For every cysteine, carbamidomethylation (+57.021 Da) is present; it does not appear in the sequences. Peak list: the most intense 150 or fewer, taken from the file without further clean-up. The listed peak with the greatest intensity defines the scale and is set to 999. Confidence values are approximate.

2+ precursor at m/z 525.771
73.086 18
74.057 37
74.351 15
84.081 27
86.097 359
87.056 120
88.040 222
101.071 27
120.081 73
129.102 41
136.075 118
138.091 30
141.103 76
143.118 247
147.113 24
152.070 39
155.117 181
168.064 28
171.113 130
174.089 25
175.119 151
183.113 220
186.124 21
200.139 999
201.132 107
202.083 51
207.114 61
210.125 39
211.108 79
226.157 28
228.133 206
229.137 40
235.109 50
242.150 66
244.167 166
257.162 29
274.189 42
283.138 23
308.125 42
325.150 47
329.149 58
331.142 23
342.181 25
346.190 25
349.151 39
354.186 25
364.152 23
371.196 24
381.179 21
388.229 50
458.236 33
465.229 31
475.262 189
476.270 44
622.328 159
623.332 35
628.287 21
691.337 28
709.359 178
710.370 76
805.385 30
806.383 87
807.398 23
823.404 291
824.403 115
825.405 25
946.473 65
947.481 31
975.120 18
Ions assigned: 175.119 (y1 +R) | 274.189 (y2 +V) | 388.229 (y3 +N) | 475.262 (y4 +S) | 622.328 (y5 +F) | 709.359 (y6 +S) | 823.404 (y7 +N) | 228.133 (b2 +NL) | 342.181 (b3 +N) | 257.162 (y2-NH3) | 458.236 (y4-NH3) | 805.385 (y7-H2O) | 806.383 (y7-NH3) | 210.125 (b2-H2O) | 211.108 (b2-NH3) | 325.150 (b3-NH3) | 87.056 (a1) | 200.139 (a2) | 174.089 (int NS-CO) | 202.083 (int NS) | 207.114 (int SF-CO) | 235.109 (int SF) | 331.142 (int NSF-H2O) | 349.151 (int NSF) | 86.097 (imm L/I) | 120.081 (imm F) | 229.137 (b2 isotope) | 476.270 (y4 isotope) | 623.332 (y5 isotope) | 824.403 (y7 isotope) | 825.405 (y7 2nd isotope)
Ranked matches:
- NLNSFSNVR - 0.99
Modified residues: none | Chemical formula: C44H71N15O15 | Calculated monoisotopic mass: 1049.5254 Da | Bonds covered: 7 of 8 | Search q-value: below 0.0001

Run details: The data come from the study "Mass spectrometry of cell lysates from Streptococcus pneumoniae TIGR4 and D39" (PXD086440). Organisms in this study: Streptococcus pneumoniae TIGR4 and Streptococcus pneumoniae D39. Filtered lysates separated on Superdex 75 SEC; fractions 4-5 concentrated (10 kDa cutoff), run on 12% SDS-PAGE, Coomassie-stained bands excised and trypsin-digested; LC-MS/MS on Q Exactive HF. Sample conditions: strain: TIGR4; genotype: wild type; material: cell lysate; extract: size-exclusion fractions 4-5, >10 kDa, SDS-PAGE band. enzyme=trypsin. The experiment used Q Exactive HF as its mass spectrometer.